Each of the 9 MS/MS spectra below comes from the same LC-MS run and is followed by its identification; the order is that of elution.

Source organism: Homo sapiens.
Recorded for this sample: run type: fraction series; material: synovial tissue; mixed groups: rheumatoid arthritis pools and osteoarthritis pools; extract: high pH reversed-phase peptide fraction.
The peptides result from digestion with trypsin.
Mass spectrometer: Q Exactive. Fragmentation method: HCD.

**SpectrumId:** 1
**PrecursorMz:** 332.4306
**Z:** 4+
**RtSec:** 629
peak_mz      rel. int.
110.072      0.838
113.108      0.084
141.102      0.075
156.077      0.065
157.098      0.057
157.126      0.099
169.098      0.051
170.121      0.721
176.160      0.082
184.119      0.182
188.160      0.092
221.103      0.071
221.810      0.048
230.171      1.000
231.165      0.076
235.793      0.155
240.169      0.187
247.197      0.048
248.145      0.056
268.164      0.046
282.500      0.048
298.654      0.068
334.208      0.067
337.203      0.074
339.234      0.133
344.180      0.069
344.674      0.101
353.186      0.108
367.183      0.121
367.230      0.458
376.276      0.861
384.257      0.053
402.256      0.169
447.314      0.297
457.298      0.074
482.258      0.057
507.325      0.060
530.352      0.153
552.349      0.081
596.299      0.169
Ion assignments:
  110.072 H immonium
  184.119 b1++
  230.171 whole tag
  298.654 b3++
  339.234 a1+
  367.183 b4++
  367.230 b1+
  376.276 y1+
  447.314 y2+
  482.258 b2+
  530.352 y3-CH4SO+
  596.299 b3+
Best hit: (tmt)-HN(deam)NHM(ox)AK(tmt) (85%); (tmt)-HNN(deam)HM(ox)AK(tmt) (10%)
Theoretical neutral mass: 1325.6916 Da
Precursor error: +1.3 ppm
Neutral mass: 1325.693 Da

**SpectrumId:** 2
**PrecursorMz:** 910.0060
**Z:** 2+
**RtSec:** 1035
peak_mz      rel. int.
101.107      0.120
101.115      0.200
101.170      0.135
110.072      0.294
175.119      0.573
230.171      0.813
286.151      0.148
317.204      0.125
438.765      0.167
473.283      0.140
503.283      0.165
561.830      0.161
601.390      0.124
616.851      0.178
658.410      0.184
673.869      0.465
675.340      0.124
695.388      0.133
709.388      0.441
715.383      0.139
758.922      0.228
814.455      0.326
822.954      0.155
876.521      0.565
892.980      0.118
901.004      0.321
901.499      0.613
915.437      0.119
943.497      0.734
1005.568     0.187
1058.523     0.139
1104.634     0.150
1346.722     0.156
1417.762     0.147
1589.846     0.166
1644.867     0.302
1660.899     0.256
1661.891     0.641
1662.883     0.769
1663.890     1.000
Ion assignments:
  175.119 y1+
  230.171 whole tag
  286.151 y2-NH3+
  317.204 b1+
  473.283 y4+
  616.851 b7++
  673.869 b8++
  709.388 b9++
  715.383 y6+
  758.922 b10++
  814.455 y7+
  822.954 b11++
  876.521 b4+
  901.004 p-H2O++
  901.499 p-NH3++
  943.497 y8+
  1005.568 b5+
  1058.523 y9+
  1104.634 b6+
  1346.722 b8+
  1417.762 b9+
Best hit: (tmt)-SSK(tmt)DEVQNAVQR (99%)
Theoretical neutral mass: 1818.0001 Da
Precursor error: -1.5 ppm
Neutral mass: 1817.997 Da
Specificity: one end was not made by the enzyme

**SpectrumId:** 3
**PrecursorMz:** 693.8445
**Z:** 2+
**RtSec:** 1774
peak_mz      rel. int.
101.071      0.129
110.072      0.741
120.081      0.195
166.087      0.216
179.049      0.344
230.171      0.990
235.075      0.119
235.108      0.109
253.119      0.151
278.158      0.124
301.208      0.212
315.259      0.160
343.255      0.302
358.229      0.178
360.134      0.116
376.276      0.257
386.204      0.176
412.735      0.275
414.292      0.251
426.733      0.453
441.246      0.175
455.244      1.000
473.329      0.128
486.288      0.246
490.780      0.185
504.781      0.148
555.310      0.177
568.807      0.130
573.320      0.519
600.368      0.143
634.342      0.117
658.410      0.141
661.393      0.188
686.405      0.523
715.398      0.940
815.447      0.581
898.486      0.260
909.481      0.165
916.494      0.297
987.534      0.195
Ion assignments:
  101.071 Q immonium
  120.081 F immonium
  166.087 y1+
  230.171 whole tag
  235.108 y2-H2O+
  253.119 y2+
  358.229 b1+
  486.288 b2+
  555.310 b3-H2O+
  573.320 b3+
  658.410 a4+
  686.405 b4+
  815.447 b5+
  898.486 b6-H2O+
  916.494 b6+
  987.534 b7+
Best hit: (tmt)-QQSLETAM(ox)SF (99%)
Theoretical neutral mass: 1385.6700 Da
Precursor error: +3.2 ppm
Neutral mass: 1385.674 Da
Specificity: one end was not made by the enzyme

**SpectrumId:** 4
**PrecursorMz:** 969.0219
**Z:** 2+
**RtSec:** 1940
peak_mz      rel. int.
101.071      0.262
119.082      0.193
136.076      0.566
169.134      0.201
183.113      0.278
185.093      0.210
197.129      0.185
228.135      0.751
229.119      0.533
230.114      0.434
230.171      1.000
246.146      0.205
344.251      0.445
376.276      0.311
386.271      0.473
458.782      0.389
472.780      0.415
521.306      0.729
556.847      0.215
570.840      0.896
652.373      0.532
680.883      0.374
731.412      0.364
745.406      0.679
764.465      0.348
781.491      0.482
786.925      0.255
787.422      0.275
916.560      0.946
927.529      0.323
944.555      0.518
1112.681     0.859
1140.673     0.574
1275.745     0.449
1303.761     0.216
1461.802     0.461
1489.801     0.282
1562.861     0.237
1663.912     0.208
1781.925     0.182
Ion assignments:
  101.071 Q immonium
  136.076 Y immonium
  169.134 internal PV-CO
  197.129 internal PV
  228.135 y2-H2O+
  229.119 y2-NH3+
  230.114 internal TQ
  230.171 whole tag
  246.146 y2+
  386.271 b1+
  521.306 b7++
  570.840 b8++
  652.373 b9++
  680.883 b10++
  745.406 b11++
  764.465 b5-NH3+
  781.491 b5+
  786.925 b12-H2O++
  787.422 b12-NH3++
  916.560 a6+
  927.529 b6-NH3+
  944.555 b6+
  1112.681 a8+
  1140.673 b8+
  1461.802 a11+
  1489.801 b11+
Best hit: (tmt)-RPALNYPVYGETTQV (99%)
Theoretical neutral mass: 1936.0257 Da
Precursor error: +1.8 ppm
Neutral mass: 1936.029 Da
Specificity: one end was not made by the enzyme

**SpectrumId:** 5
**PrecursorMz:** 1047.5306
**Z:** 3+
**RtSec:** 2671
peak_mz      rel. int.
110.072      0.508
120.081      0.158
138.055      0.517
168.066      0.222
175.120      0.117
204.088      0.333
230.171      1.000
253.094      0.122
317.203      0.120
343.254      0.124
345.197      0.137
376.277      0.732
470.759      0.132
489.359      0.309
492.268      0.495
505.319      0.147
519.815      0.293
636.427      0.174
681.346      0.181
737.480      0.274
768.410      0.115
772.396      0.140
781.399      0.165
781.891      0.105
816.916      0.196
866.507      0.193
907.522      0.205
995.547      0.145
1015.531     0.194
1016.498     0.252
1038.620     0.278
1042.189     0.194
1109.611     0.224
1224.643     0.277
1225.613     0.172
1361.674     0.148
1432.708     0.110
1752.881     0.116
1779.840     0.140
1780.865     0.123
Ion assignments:
  110.072 H immonium
  120.081 F immonium
  230.171 whole tag
  253.094 internal HD
  343.254 b1+
  376.277 y1+
  489.359 y2+
  519.815 b7++
  636.427 y3+
  681.346 y9++
  737.480 y4+
  772.396 b11-H2O++
  781.399 b11++
  781.891 y11-NH3++
  816.916 b12++
  866.507 y5+
  995.547 y6+
  1016.498 b15++
  1038.620 b7+
  1109.611 y7+
  1224.643 y8+
  1361.674 y9+
Best hit: (tmt)-LVRPEVDVM(diox)C(cam)TAFHDNEETFLK(tmt) (85%); none of these (15%)
Theoretical neutral mass: 3139.5724 Da
Precursor error: -0.8 ppm
Neutral mass: 3139.570 Da

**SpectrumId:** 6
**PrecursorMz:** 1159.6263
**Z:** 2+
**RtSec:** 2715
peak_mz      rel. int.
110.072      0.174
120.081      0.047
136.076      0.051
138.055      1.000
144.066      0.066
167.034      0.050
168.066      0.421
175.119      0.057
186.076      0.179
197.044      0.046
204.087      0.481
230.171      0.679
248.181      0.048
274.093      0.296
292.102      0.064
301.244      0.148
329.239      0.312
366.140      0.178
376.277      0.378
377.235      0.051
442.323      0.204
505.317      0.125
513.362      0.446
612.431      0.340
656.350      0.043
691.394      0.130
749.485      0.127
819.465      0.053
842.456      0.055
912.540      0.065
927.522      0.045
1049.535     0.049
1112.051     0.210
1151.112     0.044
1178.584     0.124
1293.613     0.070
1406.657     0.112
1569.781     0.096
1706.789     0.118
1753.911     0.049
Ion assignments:
  110.072 H immonium
  136.076 Y immonium
  230.171 whole tag
  301.244 a1+
  329.239 b1+
  376.277 y1+
  442.323 b2+
  505.317 y2+
  513.362 b3+
  612.431 b4+
  691.394 y3+
  749.485 b5+
  819.465 y4+
  912.540 b6+
  1049.535 y6+
  1151.112 p-NH3++
  1178.584 y7+
  1293.613 y8+
  1569.781 y10+
  1706.789 y11+
Best hit: (tmt)-VIAVHYLDETEQWEK(tmt) (99%)
Theoretical neutral mass: 2317.2360 Da
Precursor error: +0.9 ppm
Neutral mass: 2317.238 Da
Specificity: one end was not made by the enzyme

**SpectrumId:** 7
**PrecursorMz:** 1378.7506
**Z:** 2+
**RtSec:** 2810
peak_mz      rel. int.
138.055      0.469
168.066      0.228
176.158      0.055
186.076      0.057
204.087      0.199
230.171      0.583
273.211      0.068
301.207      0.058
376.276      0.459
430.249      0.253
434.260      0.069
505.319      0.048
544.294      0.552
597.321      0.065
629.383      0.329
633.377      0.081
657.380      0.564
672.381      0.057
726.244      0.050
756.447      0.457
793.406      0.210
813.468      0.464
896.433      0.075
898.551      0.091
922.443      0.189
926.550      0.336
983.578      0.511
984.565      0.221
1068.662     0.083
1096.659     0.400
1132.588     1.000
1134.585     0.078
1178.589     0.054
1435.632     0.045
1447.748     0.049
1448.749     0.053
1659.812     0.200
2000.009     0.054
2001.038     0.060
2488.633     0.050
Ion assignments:
  230.171 whole tag
  273.211 a1+
  301.207 b1+
  376.276 y1+
  430.249 b2+
  505.319 y2+
  544.294 b3+
  629.383 a4+
  633.377 y3+
  657.380 b4+
  756.447 b5+
  793.406 y4+
  813.468 b6+
  898.551 a7+
  922.443 y5+
  926.550 b7+
  983.578 b8+
  1068.662 a9+
  1096.659 b9+
  1132.588 y7+
Best hit: (tmt)-AENIVGLGLPDTTIPIEC(cam)QEK(tmt) at M+1 (99%)
Theoretical neutral mass: 2754.4879 Da
Neutral mass: 2755.487 Da (M+1 peak)

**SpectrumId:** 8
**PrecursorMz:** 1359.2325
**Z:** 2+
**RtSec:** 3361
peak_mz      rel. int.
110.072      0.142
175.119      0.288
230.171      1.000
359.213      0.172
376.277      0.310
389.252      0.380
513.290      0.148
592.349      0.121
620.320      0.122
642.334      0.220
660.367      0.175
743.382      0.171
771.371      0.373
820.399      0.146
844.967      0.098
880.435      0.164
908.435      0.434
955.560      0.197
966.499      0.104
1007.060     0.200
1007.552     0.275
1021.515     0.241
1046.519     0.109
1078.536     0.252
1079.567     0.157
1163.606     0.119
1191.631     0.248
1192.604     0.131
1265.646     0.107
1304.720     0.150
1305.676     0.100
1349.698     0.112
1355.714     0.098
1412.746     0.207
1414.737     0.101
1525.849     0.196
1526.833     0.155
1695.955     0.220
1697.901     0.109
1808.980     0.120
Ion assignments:
  110.072 H immonium
  175.119 y1+
  230.171 whole tag
  389.252 y3+
  513.290 b3+
  642.334 b4+
  660.367 y6+
  743.382 a5+
  771.371 b5+
  880.435 a6+
  908.435 b6+
  1021.515 b7+
  1046.519 y9+
  1078.536 b8+
  1191.631 b9+
  1304.720 b10+
  1349.698 p-H2O++
  1355.714 y12+
  1412.746 y13+
  1525.849 y14+
  1695.955 y16+
Best hit: (tmt)-GPEEEHLGILGPVIWAEVGDTIR at M+1 (99%)
Theoretical neutral mass: 2715.4435 Da
Neutral mass: 2716.450 Da (M+1 peak)

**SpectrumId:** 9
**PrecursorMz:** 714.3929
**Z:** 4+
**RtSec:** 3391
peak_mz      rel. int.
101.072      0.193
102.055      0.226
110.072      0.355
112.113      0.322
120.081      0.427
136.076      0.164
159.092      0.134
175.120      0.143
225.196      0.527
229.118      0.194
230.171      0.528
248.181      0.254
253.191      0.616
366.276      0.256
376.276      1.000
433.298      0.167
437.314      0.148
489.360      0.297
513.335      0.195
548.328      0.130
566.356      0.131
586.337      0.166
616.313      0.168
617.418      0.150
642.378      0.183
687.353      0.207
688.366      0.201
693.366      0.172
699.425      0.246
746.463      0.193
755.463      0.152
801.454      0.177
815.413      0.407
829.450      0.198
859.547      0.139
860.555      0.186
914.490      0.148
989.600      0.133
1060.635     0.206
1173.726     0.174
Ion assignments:
  101.072 Q immonium
  102.055 E immonium
  110.072 H immonium
  230.171 whole tag
  376.276 y1+
  513.335 y2+
  616.313 b3+
  642.378 y3+
  687.353 b4+
  755.463 y4+
  815.413 b5+
Best hit: (tmt)-EQEAQVEQLLGM(ox)VEGLVLEHK(tmt) at M+1 (90%)
Theoretical neutral mass: 2852.5359 Da
Neutral mass: 2853.542 Da (M+1 peak)